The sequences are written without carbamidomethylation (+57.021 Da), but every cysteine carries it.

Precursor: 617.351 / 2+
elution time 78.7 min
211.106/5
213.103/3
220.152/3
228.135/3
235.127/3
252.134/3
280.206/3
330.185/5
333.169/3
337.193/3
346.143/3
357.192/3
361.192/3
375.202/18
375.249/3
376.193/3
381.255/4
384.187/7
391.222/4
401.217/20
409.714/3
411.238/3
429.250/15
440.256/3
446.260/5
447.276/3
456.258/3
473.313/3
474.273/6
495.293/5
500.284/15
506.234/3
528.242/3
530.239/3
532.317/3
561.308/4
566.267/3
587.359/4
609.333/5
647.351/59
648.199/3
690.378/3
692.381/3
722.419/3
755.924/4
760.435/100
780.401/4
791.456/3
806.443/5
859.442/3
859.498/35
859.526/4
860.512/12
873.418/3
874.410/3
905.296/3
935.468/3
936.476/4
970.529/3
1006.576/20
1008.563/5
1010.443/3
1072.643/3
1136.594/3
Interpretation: LNFVLFVPER
Conf.: secure
Modifications: none; Elemental formula: C60H92N14O14; Calculated mass: 1232.6917 Da; Matched intensity: 62%; Bonds covered: 6 of 9; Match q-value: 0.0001; Precursor neutral mass: 1232.687 Da
Matched peaks:
211.106/5 <b2-NH3+>
213.103/3 <unknown>
220.152/3 <unknown>
228.135/3 <b2+>
235.127/3 <unknown>
252.134/3 <unknown>
280.206/3 <unknown>
330.185/5 <unknown>
333.169/3 <unknown>
337.193/3 <unknown>
346.143/3 <unknown>
357.192/3 <b3-H2O+>
361.192/3 <unknown>
375.202/18 <b3+>
375.249/3 <unknown>
376.193/3 <unknown>
381.255/4 <unknown>
384.187/7 <y3-NH3+>
391.222/4 <unknown>
401.217/20 <y3+>
409.714/3 <unknown>
411.238/3 <unknown>
429.250/15 <unknown>
440.256/3 <unknown>
446.260/5 <unknown>
447.276/3 <unknown>
456.258/3 <b4-H2O+>
473.313/3 <unknown>
474.273/6 <b4+>
495.293/5 <unknown>
500.284/15 <y4+>
506.234/3 <unknown>
528.242/3 <unknown>
530.239/3 <unknown>
532.317/3 <unknown>
561.308/4 <unknown>
566.267/3 <unknown>
587.359/4 <b5+>
609.333/5 <unknown>
647.351/59 <y5+>
648.199/3 <unknown>
690.378/3 <unknown>
692.381/3 <unknown>
722.419/3 <unknown>
755.924/4 <unknown>
760.435/100 <y6+>
780.401/4 <unknown>
791.456/3 <unknown>
806.443/5 <unknown>
859.442/3 <unknown>
859.498/35 <y7+>
859.526/4 <unknown>
860.512/12 <unknown>
873.418/3 <unknown>
874.410/3 <unknown>
905.296/3 <unknown>
935.468/3 <unknown>
936.476/4 <unknown>
970.529/3 <unknown>
1006.576/20 <y8+>
1008.563/5 <unknown>
1010.443/3 <unknown>
1072.643/3 <unknown>
1136.594/3 <unknown>

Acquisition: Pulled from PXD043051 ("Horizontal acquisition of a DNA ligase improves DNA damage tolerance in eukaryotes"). The material is from Adineta vaga. Recorded for this sample: material: whole animal soluble protein extract. The sample was digested using trypsin. Spectrometer: timsTOF Pro.